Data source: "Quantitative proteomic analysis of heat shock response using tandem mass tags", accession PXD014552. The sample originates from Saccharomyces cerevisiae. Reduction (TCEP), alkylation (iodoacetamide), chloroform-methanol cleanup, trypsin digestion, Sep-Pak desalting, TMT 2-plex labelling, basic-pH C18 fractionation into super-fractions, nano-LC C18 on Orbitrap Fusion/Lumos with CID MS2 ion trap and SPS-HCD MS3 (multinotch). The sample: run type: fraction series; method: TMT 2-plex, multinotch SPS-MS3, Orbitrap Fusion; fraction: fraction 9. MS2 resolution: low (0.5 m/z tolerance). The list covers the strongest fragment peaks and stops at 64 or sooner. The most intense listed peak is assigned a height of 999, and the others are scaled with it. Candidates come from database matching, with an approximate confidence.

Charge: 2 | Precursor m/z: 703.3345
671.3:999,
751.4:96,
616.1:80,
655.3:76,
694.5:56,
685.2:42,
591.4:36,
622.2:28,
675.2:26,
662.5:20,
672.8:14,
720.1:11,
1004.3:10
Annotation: no assignments
ID: not identified
Precursor neutral mass: 1404.654 Da